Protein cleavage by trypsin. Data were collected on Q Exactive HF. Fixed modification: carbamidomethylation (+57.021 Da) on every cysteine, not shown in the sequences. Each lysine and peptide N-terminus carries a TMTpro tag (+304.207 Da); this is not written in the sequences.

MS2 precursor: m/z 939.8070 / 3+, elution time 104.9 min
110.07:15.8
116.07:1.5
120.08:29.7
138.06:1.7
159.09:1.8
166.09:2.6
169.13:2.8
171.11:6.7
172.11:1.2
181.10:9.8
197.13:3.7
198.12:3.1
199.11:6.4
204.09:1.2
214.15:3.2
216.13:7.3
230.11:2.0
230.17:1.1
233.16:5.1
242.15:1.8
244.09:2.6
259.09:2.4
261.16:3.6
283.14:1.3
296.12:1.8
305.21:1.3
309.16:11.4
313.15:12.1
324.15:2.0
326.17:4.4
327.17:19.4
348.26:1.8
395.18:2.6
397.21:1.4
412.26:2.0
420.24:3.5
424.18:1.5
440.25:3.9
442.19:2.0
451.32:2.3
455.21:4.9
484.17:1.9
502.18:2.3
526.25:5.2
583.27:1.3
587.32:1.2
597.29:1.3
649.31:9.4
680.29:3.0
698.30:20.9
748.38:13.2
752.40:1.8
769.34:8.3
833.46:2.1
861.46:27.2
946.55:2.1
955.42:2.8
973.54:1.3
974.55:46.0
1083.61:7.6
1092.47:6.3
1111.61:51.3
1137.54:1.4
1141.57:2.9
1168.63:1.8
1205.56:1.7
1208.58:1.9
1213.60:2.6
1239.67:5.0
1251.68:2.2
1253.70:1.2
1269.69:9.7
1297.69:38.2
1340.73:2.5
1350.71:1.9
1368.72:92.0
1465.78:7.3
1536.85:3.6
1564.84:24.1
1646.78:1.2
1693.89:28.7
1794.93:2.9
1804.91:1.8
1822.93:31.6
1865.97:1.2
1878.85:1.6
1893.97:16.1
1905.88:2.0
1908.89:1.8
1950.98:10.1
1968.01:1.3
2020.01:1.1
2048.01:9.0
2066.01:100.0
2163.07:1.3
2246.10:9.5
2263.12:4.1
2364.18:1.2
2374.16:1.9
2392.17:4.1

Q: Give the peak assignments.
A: 166.09 = y1 +F; 313.15 = y2 +F; 752.40 = y6; 420.24 = b1 +D; 649.31 = b3 +ND; 748.38 = b4 +V; 861.46 = b5 +L; 974.55 = b6 +L; 1111.61 = b7 +H; 1297.69 = b8 +W; 1368.72 = b9 +A; 1465.78 = b10 +P; 1564.84 = b11 +V; 1693.89 = b12 +E; 1822.93 = b13 +E; 1893.97 = b14 +A; 1950.98 = b15 +G; 2066.01 = b16 +D; 2163.07 = b17 +P; 2392.17 = b19 +TQ; 1350.71 = b9-H2O; 1804.91 = b13-H2O; 2048.01 = b16-H2O; 2246.10 = b18-H2O; 2374.16 = b19-H2O; 946.55 = a6; 1083.61 = a7; 1269.69 = a8; 1340.73 = a9; 1536.85 = a11; 1794.93 = a13; 1865.97 = a14; 2364.18 = a19; 169.13 = internal PV-CO; 171.11 = internal PT-CO; 181.10 = internal PT-H2O; 197.13 = internal PV; 199.11 = internal PT; 214.15 = internal QI-CO; 230.11 = internal TQ; 233.16 = internal IF-CO; 242.15 = internal QI; 244.09 = internal AGD; 259.09 = internal EE; 261.16 = internal IF; 309.16 = internal PTQ-H2O; 324.15 = internal HW; 326.17 = internal PVE; 327.17 = internal PTQ; 395.18 = internal HWA; 397.21 = internal APVE; 440.25 = internal PTQI; 442.19 = internal DPTQ; 455.21 = internal PVEE; 526.25 = internal PVEEA; 583.27 = internal PVEEAG; 587.32 = internal PTQIF; 110.07 = H immonium; 120.08 = F immonium; 159.09 = W immonium; 305.21 = intact tag

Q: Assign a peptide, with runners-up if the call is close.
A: DNDVLLHWAPVEEAGDPTQIFF (very strong)